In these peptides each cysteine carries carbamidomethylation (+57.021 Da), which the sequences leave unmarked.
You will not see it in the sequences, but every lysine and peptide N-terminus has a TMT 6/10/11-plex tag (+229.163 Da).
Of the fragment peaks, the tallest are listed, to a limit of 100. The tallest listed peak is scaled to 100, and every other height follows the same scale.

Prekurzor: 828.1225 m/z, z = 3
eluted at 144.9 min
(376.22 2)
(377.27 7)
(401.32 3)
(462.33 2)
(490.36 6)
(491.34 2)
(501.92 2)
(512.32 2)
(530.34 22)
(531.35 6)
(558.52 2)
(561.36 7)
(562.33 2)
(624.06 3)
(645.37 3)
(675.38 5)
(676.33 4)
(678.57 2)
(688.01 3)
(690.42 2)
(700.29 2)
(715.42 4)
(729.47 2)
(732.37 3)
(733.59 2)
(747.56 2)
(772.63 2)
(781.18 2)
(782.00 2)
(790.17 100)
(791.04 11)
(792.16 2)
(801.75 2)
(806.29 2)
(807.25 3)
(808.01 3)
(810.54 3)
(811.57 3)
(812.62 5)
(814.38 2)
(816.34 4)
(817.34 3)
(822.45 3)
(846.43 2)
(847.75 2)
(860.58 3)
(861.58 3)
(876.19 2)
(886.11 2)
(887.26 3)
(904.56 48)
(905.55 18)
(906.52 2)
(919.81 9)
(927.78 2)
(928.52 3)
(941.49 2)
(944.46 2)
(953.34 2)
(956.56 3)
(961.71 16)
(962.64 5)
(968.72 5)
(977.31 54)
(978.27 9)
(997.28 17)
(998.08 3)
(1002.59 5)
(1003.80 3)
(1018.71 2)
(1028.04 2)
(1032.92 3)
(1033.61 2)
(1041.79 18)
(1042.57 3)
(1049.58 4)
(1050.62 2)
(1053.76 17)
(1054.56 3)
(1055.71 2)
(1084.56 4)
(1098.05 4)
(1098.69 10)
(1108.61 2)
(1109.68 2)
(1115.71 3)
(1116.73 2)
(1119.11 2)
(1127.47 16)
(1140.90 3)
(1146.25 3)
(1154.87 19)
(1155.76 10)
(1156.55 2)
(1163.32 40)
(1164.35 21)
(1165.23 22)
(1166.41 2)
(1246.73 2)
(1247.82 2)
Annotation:
* 377.27 = b1
* 401.32 = y3
* 490.36 = b2
* 491.34 = b2 13C
* 512.32 = y4-H2O
* 530.34 = y4
* 531.35 = y4 13C
* 561.36 = b3
* 562.33 = b3 13C
* 645.37 = y5
* 675.38 = b4
* 688.01 = y9^2
* 715.42 = b5-NH3
* 790.17 = y11^2
* 876.19 = y13^2
* 904.56 = y14^2 or b7
* 919.81 = b13^2
* 944.46 = b8-NH3
* 961.71 = y15^2
* 977.31 = b14^2
* 997.28 = y16^2
* 1002.59 = y6
* 1041.79 = b15^2
* 1053.76 = y17^2
* 1098.05 = b16^2
* 1108.61 = b9
* 1115.71 = y7
* 1116.73 = y7 13C
* 1154.87 = b17^2
* 1246.73 = y8
* 1247.82 = y8 13C
Call: FLANGGDGFQMIKDELLR (prob. 0.99)
Modifications: only the fixed ones
Calculated monoisotopic mass: 2481.3456 Da
Precursor error: +0.0 ppm
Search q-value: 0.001
Protein match: 5'-nucleotidase (NT5E, P21589)
Location: 500-517
Measured neutral mass: 2481.346 Da
Peptide ends: one end was not made by the enzyme

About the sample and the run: The sample was prepared from Homo sapiens. Enzyme used for proteolysis: trypsin. Which instrument and fragmentation? Orbitrap Fusion Lumos and CID. Fragment m/z values are accurate only to about 0.5.